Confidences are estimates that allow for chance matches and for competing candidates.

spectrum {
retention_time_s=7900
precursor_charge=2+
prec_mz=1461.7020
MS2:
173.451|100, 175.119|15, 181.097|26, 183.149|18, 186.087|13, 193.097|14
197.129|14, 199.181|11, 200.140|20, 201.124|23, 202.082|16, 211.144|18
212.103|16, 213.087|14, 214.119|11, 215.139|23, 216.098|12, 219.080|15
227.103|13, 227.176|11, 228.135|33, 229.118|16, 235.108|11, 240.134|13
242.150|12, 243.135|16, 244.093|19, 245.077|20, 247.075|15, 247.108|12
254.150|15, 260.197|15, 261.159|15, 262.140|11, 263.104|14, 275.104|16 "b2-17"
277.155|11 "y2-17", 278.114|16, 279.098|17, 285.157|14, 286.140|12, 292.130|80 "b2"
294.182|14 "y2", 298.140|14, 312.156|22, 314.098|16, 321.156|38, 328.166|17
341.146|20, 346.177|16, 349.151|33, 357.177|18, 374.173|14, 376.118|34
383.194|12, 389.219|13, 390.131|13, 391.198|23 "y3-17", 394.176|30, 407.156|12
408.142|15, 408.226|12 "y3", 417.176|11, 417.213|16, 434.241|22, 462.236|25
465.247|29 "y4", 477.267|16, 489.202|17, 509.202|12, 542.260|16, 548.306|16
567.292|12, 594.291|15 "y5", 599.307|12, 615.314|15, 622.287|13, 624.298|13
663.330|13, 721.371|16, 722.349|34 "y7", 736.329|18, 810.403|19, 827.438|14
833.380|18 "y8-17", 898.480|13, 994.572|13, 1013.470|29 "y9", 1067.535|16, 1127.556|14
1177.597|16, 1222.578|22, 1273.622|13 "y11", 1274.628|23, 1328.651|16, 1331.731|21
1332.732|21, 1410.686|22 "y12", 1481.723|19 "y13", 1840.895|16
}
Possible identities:
* YQYDESLAITASVAHFIYQGAEGNFK	0.90
Elemental formula: C134H192N32O42; Monoisotopic mass: 2921.3872 Da; Precursor mass error: +0.8 ppm; Backbone bonds with an ion: 10 of 25; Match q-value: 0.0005

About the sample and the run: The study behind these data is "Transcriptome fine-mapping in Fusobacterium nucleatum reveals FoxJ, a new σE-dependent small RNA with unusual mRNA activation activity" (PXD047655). The sample material stems from Fusobacterium nucleatum subsp. nucleatum ATCC 23726. Sample details: strain: ATCC 23726; material: cells; genome: NZ_CP028109.1. Proteins were cut into peptides with trypsin. Instrument: Orbitrap Fusion, HCD.